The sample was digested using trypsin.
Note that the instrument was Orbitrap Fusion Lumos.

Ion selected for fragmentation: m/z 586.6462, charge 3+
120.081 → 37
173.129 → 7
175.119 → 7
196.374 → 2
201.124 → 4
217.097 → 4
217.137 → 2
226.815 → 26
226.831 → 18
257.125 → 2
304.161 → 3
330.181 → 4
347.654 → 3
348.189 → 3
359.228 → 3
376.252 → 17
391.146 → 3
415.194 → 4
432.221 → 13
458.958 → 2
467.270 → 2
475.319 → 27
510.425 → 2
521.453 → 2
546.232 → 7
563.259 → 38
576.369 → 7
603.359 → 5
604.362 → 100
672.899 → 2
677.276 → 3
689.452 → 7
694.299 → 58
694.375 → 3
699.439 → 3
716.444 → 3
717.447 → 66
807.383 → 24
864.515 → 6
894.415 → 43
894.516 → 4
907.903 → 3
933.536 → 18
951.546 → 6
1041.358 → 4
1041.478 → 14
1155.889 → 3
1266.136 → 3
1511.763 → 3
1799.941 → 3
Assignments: 175.119 is y1 | 304.161 is y2 | 432.221 is y3 | 563.259 is y4 | 694.299 is y5 | 347.654 is y5^2 | 807.383 is y6 | 894.415 is y7 | 1041.478 is y8 | 376.252 is b1 | 475.319 is b2 | 604.362 is b3 | 717.447 is b4 | 864.515 is b5 | 951.546 is b6 | 415.194 is y3-17 | 546.232 is y4-17 | 677.276 is y5-17 | 699.439 is b4-18 | 933.536 is b6-18 | 576.369 is a3 | 689.452 is a4 | 173.129 is int SL-28 | 201.124 is int SL | 330.181 is int LFS-18 | 348.189 is int LFS | 391.146 is int MMQ | 120.081 is F immonium
Sequence: [TMTpro]-AVELFSLMMQER [0.99]
Modified residues: a TMTpro tag on the N-terminus | Elemental formula: C71[13C]7H129N17[15N]2O22S2 | Calculated monoisotopic mass: 1756.9177 Da | Precursor error: -0.5 ppm | Observed mass: 1756.917 Da | Order taken from the database: none